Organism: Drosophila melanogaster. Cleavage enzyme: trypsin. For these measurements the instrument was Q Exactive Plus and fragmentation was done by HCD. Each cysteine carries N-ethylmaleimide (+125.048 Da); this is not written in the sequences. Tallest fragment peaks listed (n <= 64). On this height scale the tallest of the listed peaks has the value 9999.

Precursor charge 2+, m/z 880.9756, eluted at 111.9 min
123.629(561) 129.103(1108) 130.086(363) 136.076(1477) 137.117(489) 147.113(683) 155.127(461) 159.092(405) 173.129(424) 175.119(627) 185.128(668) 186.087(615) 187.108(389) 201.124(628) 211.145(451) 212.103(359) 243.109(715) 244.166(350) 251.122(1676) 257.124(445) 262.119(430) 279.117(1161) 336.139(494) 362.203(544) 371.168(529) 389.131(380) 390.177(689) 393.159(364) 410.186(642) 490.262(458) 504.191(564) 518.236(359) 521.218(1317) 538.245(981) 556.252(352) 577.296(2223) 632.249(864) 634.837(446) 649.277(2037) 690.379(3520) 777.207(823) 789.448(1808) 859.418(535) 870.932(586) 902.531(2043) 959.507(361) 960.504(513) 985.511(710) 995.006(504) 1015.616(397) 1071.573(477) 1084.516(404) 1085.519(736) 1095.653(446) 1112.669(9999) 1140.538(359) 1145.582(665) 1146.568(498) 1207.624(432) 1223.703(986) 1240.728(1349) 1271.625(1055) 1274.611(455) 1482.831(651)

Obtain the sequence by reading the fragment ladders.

The 2+ precursor ion, m/z 880.9756, has neutral mass 1759.937 Da.

y series (read from the C-terminus; start 19.018, water plus a proton):
y1 147.113: +128.095 = K
y3 362.203: +215.090 = a gap (could be N + T, or Q + S, in either order)
y4 490.262: +128.059 = Q
y5 577.296: +87.034 = S
y6 690.379: +113.083 = L/I
y7 789.448: +99.069 = V
y8 902.531: +113.083 = L/I
y9 1015.616: +113.085 = L/I
y10 1112.669: +97.053 = P
y11 1240.728: +128.059 = Q
y(n) 1482.831: +242.103 = a gap (could be N + Q, in either order)
Subtracting the last y ion from MH+: 278.11 = a gap (could be F + M, in either order)

The b series goes from the N-terminus, and its starting value is a proton (1.007):
b2 279.117: +278.110 = a gap (could be D + Y, or F + M, in either order)
b3 336.139: +57.022 = G
b4 393.159: +57.020 = G
b5 521.218: +128.059 = Q
b6 649.277: +128.059 = Q
b8 859.418: +210.141 = a gap (could be L/I + P, in either order)
b10 1071.573: +212.155 = a gap (could be L/I + V, in either order)

What the steps support is [gap 278.110]GGQQPLLVLSQ[gap 215.090]K; they leave the rest open. I and L are not distinguished.

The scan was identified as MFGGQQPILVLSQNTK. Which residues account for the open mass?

The gap of 278.110 is MF, calculated 278.109.
The gap of 215.090 is NT, calculated 215.091.
Peptide mass: 1759.929 Da (calculated).

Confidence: high
Fragment matches: 1112.669 (y(10)), 690.379 (y(6)), 577.296 (y(5)), 902.531 (y(8)), 649.277 (b(6)), 789.448 (y(7)), 251.122 (a(2)), 1240.728 (y(11)), 521.218 (b(5)), 279.117 (b(2)), 129.103 (y(1)-H2O), 1223.703 (y(11)-NH3), 632.249 (b(6)-NH3), 243.109 (internal-QN), 390.177 (internal-FGGQ), 147.113 (y(1)), 1482.831 (y(14)), 201.124 (internal-LS), 186.087 (internal-GQ), 504.191 (b(5)-NH3), 362.203 (y(3)), 859.418 (b(8)), 371.168 (internal-GGQQ), 336.139 (b(3)), 1071.573 (b(10)), 490.262 (y(4)), 211.145 (internal-PI), 257.124 (internal-QQ), 262.119 (internal-FGG), 173.129 (internal-LS-CO), 1015.616 (y(9)), 393.159 (b(4)), 130.086 (y(1)-NH3)